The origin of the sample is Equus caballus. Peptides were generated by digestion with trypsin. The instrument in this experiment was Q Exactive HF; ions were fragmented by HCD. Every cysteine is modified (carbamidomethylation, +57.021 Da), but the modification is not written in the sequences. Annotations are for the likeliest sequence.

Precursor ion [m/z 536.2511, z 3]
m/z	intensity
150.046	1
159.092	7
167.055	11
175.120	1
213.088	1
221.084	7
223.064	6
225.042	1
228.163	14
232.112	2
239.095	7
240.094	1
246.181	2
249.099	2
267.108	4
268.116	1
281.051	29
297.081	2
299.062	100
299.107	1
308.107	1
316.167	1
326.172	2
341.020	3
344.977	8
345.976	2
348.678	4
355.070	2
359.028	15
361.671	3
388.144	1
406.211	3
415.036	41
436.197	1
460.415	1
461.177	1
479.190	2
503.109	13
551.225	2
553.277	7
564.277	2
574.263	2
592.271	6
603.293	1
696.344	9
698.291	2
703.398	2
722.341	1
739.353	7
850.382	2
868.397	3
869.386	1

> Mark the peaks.
246.181 = y2 +VK, 406.211 = y3 +C, 553.277 = y4 +F, 267.108 = b2 +EH, 479.190 = b4 +PD, 240.094 = b4++, 592.271 = b5 +L, 739.353 = b6 +F, 868.397 = b7 +E, 722.341 = y5-NH3, 361.671 = y5-NH3++, 249.099 = b2-H2O, 461.177 = b4-H2O, 574.263 = b5-H2O, 850.382 = b7-H2O, 564.277 = a5, 159.092 = W immonium

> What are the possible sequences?
EHPDLFEWFCVK [high]